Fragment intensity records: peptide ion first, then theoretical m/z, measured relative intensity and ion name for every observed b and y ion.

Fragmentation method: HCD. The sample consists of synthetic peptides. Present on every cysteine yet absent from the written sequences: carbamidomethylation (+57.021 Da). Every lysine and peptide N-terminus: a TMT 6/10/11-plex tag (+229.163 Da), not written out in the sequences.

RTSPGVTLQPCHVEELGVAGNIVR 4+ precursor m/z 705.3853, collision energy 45
175.12 31 y1
274.19 5 y2
287.68 1 b3^2
364.72 11 b5^2
386.27 4 b1
387.27 4 y3
414.25 15 b6^2
464.77 59 b7^2
487.32 1 b2
501.31 3 y4
521.32 50 b8^2
521.95 1 b12^3
558.34 14 y5
574.35 4 b3
585.35 100 b9^2
597.98 4 b14^3
629.37 18 y6
633.87 4 b10^2
641.00 1 b15^3
696.88 1 y13^2
713.89 15 b11^2
728.43 14 b5
785.46 30 y8
827.49 9 b6
896.47 3 b14^2
898.55 19 y9
928.54 16 b7
1027.59 15 y10
1041.63 16 b8
1156.63 27 y11
1169.68 18 b9
1255.70 12 y12
1392.76 3 y13

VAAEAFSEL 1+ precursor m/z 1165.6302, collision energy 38
329.24 69 b1
400.28 73 b2
471.31 55 b3
600.36 100 b4
671.39 52 b5
818.46 15 b6
905.49 8 b7
1034.54 3 b8

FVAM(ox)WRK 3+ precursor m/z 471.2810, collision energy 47
266.69 13 y2^2
359.73 14 y3^2
376.28 72 y1
377.24 100 b1
476.31 82 b2
532.38 5 y2
547.34 61 b3
694.38 1 b4
718.46 2 y3
1035.60 7 y6